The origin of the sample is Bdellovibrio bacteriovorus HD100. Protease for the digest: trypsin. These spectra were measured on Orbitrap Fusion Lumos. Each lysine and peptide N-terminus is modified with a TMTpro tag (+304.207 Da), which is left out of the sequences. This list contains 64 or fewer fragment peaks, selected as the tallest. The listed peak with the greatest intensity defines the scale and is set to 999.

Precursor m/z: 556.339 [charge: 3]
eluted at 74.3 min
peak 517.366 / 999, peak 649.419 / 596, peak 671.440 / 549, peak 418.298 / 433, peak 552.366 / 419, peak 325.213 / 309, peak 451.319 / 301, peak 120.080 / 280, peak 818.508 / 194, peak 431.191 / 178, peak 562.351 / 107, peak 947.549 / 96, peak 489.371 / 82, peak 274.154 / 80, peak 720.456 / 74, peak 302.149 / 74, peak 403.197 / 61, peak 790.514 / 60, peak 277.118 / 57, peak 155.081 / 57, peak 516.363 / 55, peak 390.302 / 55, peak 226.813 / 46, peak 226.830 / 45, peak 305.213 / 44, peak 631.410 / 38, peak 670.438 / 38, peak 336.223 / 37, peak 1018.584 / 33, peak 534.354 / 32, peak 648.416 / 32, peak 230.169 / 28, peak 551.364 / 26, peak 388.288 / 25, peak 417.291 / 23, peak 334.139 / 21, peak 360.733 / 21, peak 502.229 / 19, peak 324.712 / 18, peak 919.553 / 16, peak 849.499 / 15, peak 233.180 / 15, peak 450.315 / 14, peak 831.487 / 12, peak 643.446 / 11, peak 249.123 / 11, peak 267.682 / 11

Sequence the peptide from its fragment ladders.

The precursor has m/z 556.339 and charge 3+, which gives a neutral mass of 1665.995 Da.

The y series is read from the C-terminus and starts from water plus a proton (19.018):
y1 451.319: +432.301 = K(+304.21)
y2 552.366: +101.047 = T
y3 649.419: +97.053 = P
y4 720.456: +71.037 = A
y5 849.499: +129.043 = E
MH+ minus the last y ion: 817.50 = a gap of unknown composition

b ions in order from the N-terminus, measured from a proton (1.007):
b1 418.298: +417.291 = L/I with the terminal +304.21
b2 517.366: +99.068 = V
b4 671.440: +154.074 = a gap, perhaps G + P
b5 818.508: +147.068 = F
b6 947.549: +129.041 = E
b7 1018.584: +71.035 = A
Remaining mass between the last b ion and MH+ - H2O: 630.41 = a gap of unknown composition

The steps fix LV[154.074 Da]FEAPTK, where a mass stands for residues that they leave open. Leu and Ile weigh the same, so both are written L.

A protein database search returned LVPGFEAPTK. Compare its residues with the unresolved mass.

- PG: calculated 154.074, observed 154.074
Calculated mass 1665.995 Da; observed 1665.995 Da.

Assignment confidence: 99%
Matched peaks:
120.08 imm(F)
155.08 internal-PG
249.12 internal-FE-CO
267.68 y2-H2O²⁺
277.12 internal-FE
302.15 internal-PGF
305.21 intact tag
325.21 y3²⁺
334.14 internal-GFE
360.73 y4²⁺
390.30 a1
418.30 b1
431.19 internal-PGFE
451.32 y1
489.37 a2
502.23 internal-PGFEA
517.37 b2
534.35 y2-H2O
552.37 y2
631.41 y3-H2O
643.45 a4
649.42 y3
671.44 b4
720.46 y4
790.51 a5
818.51 b5
831.49 y5-H2O
849.50 y5
919.55 a6
947.55 b6
1018.58 b7